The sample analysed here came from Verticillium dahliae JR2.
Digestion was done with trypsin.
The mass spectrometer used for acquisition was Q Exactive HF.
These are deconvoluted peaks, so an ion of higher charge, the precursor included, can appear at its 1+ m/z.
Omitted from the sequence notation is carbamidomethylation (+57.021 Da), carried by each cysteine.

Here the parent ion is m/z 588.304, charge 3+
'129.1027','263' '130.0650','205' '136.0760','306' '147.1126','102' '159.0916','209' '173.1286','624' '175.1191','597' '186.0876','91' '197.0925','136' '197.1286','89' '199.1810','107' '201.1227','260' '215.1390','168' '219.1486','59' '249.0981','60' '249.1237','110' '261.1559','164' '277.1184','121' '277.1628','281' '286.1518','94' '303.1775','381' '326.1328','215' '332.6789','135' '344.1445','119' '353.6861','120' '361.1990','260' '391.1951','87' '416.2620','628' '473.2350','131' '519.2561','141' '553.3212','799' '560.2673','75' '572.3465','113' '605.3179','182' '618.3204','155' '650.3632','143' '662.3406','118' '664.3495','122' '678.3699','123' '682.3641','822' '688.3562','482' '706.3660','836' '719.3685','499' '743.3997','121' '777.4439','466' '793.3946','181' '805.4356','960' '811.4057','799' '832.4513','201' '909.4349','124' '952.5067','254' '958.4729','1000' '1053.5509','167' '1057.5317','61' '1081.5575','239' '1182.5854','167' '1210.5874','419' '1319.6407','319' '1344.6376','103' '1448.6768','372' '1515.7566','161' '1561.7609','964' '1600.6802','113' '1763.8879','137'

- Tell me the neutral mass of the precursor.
  1761.890 Da. Working: subtract the proton mass 1.00728 from the m/z, then multiply by 3.

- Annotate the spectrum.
  - y1+, 175.1191
- y2+, 303.1775
- y3+, 416.2620
- y4+, 553.3212
- y4++, 277.1628
- y5+, 682.3641
- y6+, 811.4057
- y7+, 958.4729
- y8+, 1057.5317
- b3+, 361.1990
- b5+, 605.3179
- b6+, 706.3660
- b6++, 353.6861
- b7+, 805.4356
- b8+, 952.5067
- b9+, 1081.5575
- b10+, 1210.5874
- y2-NH3+, 286.1518
- y5-H2O+, 664.3495
- y5-H2O++, 332.6789
- y6-H2O+, 793.3946
- b6-H2O+, 688.3562
- a6+, 678.3699
- a7+, 777.4439
- a9+, 1053.5509
- internal-TV-CO, 173.1286
- internal-TV, 201.1227
- internal-FT, 249.1237
- internal-FE, 277.1184

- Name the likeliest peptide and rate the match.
  FGRPFTVFEEHIQR (confidence 0.99)

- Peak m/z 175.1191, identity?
  m/z 175.1191: y1+, the last residue (R), charge 1+.

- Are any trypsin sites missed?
  No missed cleavages.

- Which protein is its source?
  K Homology domain-containing protein (VDGE_01251, A0A444RRB3), residues 270 to 283; the same sequence is also encoded elsewhere (other genes: 1).